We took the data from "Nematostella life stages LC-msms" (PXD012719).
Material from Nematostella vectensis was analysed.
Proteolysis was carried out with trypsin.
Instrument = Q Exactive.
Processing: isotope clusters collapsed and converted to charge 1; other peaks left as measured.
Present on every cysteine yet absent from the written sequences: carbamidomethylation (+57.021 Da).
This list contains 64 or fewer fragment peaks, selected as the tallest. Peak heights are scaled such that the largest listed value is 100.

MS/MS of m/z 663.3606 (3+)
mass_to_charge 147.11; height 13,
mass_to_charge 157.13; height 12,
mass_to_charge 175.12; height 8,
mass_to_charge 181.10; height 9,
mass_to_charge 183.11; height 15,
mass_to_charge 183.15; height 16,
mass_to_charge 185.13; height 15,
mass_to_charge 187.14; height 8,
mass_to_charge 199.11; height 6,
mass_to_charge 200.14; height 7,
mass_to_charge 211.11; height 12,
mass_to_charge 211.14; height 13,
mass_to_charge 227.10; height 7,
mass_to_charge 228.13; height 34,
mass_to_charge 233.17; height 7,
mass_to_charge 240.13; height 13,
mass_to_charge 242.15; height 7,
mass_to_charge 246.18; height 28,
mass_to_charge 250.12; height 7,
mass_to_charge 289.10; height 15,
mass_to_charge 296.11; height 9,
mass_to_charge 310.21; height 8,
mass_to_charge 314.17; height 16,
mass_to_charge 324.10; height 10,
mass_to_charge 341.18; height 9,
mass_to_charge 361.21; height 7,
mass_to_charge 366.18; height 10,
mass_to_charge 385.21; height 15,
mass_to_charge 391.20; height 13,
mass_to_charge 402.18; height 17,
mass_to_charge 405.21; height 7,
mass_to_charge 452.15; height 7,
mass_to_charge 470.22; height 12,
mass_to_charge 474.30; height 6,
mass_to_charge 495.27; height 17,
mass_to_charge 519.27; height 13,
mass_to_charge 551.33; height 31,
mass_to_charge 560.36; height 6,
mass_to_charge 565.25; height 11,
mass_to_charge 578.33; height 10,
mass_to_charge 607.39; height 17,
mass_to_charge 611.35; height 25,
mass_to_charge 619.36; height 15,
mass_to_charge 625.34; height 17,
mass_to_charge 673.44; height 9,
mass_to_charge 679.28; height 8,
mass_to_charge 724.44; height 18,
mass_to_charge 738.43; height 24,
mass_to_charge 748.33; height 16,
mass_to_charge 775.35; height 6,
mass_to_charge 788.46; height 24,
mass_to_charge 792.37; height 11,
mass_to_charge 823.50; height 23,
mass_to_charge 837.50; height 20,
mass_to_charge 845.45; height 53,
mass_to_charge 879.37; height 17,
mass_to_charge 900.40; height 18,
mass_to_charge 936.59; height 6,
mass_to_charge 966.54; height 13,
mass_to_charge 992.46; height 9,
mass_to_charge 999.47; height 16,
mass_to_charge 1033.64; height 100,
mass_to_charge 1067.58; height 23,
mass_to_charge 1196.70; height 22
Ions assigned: 147.11 is y1, 246.18 is y2, 361.21 is y3, 474.30 is y4, 611.35 is y5, 724.44 is y6, 823.50 is y7, 936.59 is y8, 1033.64 is y9, 1196.70 is y10, 228.13 is b2, 391.20 is b3, 679.28 is b5, 792.37 is b6, 211.11 is b2-NH3, 775.35 is b6-NH3, 200.14 is a2, 310.21 is int PIV, 366.18 is int HID, 402.18 is int CQL, 405.21 is int QLY, 560.36 is int PIVIH, 673.44 is int PIVIHI
Match: LNYCQLYPIVIHIDVK
Match probability: 99%
Calculated monoisotopic mass: 1987.0601 Da; Precursor error: -0.1 ppm; Source protein: Tight junction protein ZO-1 (NEMVEDRAFT_v1g242549, A7S398); Position in protein: 332-347